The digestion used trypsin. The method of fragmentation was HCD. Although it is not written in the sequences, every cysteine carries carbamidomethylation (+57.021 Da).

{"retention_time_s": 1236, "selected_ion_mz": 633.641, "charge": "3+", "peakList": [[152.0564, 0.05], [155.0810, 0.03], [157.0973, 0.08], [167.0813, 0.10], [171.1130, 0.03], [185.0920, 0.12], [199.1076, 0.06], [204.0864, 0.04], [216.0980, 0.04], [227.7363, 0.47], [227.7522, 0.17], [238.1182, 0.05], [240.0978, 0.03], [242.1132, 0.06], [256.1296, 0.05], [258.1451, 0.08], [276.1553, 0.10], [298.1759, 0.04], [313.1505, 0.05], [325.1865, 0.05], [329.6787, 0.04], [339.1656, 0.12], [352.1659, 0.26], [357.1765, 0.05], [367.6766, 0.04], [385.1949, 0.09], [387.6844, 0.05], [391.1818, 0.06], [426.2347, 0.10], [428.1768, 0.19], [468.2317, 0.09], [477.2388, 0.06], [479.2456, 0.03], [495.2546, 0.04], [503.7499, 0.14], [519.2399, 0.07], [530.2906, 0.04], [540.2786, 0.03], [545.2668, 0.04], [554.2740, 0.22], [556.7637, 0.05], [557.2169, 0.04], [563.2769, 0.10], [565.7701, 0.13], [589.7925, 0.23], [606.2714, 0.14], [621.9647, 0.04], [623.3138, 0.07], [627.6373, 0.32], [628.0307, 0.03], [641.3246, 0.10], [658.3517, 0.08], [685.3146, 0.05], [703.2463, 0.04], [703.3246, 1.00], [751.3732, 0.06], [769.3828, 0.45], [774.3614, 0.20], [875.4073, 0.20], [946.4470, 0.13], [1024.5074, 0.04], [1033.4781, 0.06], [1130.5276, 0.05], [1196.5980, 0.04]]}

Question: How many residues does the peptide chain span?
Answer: Length: 19 residues.

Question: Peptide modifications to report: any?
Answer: None to report.

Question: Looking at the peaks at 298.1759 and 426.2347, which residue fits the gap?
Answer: They sit 128.0588 apart, and that matches glutamine (Q) (residue mass 128.0586).

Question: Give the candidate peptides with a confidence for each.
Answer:
1) TPVQSQQPSATAPSGADEK - 99%

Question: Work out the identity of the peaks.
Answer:
276.1553,y2
391.1818,y3
519.2399,y5
606.2714,y6
703.3246,y7
352.1659,y7++
774.3614,y8
387.6844,y8++
875.4073,y9
946.4470,y10
1033.4781,y11
1130.5276,y12
565.7701,y12++
199.1076,b2
298.1759,b3
426.2347,b4
641.3246,b6
769.3828,b7
1024.5074,b10
1196.5980,b12
258.1451,y2-H2O
685.3146,y7-H2O
556.7637,y12-H2O++
495.2546,b5-H2O
623.3138,b6-H2O
751.3732,b7-H2O
171.1130,a2
627.6373,precursor-H2O+++
157.0973,internal-PS-CO
167.0813,internal-PS-H2O
185.0920,internal-PS
216.0980,internal-QS
238.1182,internal-PSA-H2O
242.1132,internal-PSG
256.1296,internal-PSA
313.1505,internal-QPS
325.1865,internal-PVQ
357.1765,internal-PSAT
428.1768,internal-PSGAD
540.2786,internal-PVQSQ
557.2169,internal-PSGADE

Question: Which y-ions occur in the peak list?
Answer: y2, y3, y5, y6, y7, y8, y9, y10, y11 and y12.